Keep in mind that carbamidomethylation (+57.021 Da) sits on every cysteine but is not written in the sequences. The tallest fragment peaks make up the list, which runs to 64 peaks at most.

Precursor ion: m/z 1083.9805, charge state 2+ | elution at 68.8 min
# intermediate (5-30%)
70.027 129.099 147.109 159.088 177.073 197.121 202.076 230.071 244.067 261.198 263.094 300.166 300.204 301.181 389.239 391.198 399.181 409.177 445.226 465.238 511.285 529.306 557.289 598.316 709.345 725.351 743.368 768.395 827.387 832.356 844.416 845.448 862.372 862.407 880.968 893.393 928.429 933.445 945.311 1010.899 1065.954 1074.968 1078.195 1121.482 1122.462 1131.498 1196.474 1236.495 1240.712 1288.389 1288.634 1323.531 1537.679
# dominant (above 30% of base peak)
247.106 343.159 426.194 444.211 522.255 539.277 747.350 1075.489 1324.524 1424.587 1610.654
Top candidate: DNLTLWTSDMQDDGADEIK - secure
Modified residues: none
Bond coverage: 10 of 18
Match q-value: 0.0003
Source protein: 14-3-3-like protein (L484_012741, W9R7X5)
Measured neutral mass: 2165.946 Da
Matched peaks: 389.239 is y3; 747.350 is y7; 862.372 is y8; 1121.482 is y10; 1236.495 is y11; 1323.531 is y12; 1424.587 is y13; 1610.654 is y14; 343.159 is b3; 444.211 is b4; 557.289 is b5; 743.368 is b6; 844.416 is b7; 426.194 is b4-H2O; 539.277 is b5-H2O; 725.351 is b6-H2O; 827.387 is b7-NH3; 1074.968 is precursor-H2O²⁺; 1324.524 is y12+i

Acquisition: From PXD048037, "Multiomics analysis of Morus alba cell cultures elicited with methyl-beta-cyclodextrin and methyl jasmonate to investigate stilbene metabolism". The biological material was derived from Morus alba. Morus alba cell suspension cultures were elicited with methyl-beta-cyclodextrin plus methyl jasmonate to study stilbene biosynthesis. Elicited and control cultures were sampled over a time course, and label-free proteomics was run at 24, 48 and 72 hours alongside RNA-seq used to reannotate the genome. Digestion protease: trypsin. Fragmentation was carried out by CID, with 6550 iFunnel Q-TOF LC/MS as the instrument.